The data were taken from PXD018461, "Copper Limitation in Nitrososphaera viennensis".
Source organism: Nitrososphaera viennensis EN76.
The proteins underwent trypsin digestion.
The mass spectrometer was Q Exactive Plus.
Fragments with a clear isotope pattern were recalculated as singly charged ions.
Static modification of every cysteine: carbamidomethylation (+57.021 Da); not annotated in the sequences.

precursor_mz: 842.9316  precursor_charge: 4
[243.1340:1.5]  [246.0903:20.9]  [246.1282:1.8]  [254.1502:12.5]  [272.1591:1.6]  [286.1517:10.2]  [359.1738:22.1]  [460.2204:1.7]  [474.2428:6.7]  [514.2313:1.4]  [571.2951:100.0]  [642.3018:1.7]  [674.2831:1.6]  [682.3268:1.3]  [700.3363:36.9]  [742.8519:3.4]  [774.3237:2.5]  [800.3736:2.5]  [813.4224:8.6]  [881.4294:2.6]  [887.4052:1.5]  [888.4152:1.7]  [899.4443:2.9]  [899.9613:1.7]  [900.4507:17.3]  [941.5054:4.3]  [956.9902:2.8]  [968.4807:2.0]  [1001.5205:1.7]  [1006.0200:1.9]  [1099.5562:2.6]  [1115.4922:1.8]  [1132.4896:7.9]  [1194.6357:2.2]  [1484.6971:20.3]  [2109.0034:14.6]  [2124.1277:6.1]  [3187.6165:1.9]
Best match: NMITGASEADAAILVISVKPGETEASIEPGGQGR
Confidence: 0.90
Mass error: +1.3 ppm
Explained intensity: 84%
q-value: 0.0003
Protein match: Elongation factor 1-alpha (ef1a, A0A060HQ54)
Observed mass: 3367.697 Da
Stretches of unproven order: N1-M2, G5-A12, V15-I16, S17-K19, P20-A25, G30-R34
Assignments:
474.24: y5
571.30: y6
286.15: y6 2+
700.34: y7
813.42: y8
900.45: y9
1484.70: y15
742.85: y15 2+
899.96: y18 2+
1006.02: y20 2+
2124.13: y21
246.09: b2
359.17: b3
460.22: b4
1132.49: b12
682.33: y7-H2O
243.13: int IE
254.15: int ITG-H2O
272.16: int ITG